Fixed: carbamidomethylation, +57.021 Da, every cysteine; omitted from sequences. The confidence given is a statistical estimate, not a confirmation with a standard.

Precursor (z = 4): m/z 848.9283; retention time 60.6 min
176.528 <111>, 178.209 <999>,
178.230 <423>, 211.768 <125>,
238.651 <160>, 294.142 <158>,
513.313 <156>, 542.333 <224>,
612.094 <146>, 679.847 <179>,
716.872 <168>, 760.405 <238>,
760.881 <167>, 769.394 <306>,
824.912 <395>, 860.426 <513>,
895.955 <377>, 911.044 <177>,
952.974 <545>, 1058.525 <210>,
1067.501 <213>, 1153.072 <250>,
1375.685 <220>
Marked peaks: 769.394 = y8, 716.872 = y13++, 824.912 = y15++, 860.426 = y16++, 895.955 = y17++, 952.974 = y18++, 1375.685 = b12, 679.847 = y12-NH3++, 1058.525 = y20-NH3++
Peptide: KIYQNIQDGSLDLNAAESGVQHK(gg)PSAPQGGR
Reliability: 0.60
Competing matches: n/a
Neutral mass: 3391.684 Da

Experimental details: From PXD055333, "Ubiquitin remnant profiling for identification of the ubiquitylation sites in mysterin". Species sampled: Homo sapiens. The study maps ubiquitylation sites in the ubiquitin ligase mysterin by ubiquitin remnant (K-ε-GG) profiling. HEK293T cells transiently expressed FLAG-tagged wild-type mysterin or its RING finger, RZ finger, ATPase, or combined mutants, or an empty mock control, each in duplicate. Proteins were subjected to digestion with trypsin. The instrument in this experiment was Orbitrap Fusion Lumos; ions were fragmented by HCD.